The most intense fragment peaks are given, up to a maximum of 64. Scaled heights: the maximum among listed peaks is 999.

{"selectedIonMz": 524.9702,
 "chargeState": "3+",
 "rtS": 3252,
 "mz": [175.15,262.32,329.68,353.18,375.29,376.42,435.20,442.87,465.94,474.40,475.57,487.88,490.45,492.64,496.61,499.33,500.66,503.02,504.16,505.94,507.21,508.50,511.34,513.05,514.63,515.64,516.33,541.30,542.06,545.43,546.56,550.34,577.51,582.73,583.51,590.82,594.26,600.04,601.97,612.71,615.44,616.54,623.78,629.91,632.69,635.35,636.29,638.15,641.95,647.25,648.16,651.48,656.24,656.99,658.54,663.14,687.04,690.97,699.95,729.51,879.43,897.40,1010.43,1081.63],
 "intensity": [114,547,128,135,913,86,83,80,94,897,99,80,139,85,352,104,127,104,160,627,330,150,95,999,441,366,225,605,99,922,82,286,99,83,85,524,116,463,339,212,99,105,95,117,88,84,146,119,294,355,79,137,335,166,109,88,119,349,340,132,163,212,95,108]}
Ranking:
1. EAAVLKDTSLAVLSR: 99%
PTMs: none | Theoretical neutral mass: 1571.8883 Da | Mass error: +0.3 ppm | Explained intensity: 48% | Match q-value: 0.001 | Residues whose order the peaks leave open: E1-A2, L5-S9
Peak assignments: {"175.15": "y1+ +R", "262.32": "y2+ +S", "375.29": "y3+ +L", "474.40": "y4+ +V", "545.43": "y5+ +A", "658.54": "y6+ +L", "601.97": "y11++", "651.48": "y12++ +V", "687.04": "y13++ +A", "514.63": "b10++", "550.34": "b11++ +A", "600.04": "b12++ +V", "656.24": "b13++ +L", "699.95": "b14++ +S", "353.18": "b4-H2O+", "505.94": "b10-H2O++", "1081.63": "b11-H2O+", "690.97": "b14-H2O++", "376.42": "y3+ isotope", "475.57": "y4+ isotope", "546.56": "y5+ isotope"}

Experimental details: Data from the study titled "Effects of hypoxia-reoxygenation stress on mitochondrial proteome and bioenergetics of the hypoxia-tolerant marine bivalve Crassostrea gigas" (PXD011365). The biological source of the sample is Magallana gigas. Conditions of this sample: material: gill mitochondria. The protein sample was treated with trypsin for digestion. Fragmentation was carried out by CID. Fragment m/z values are accurate only to about 0.5.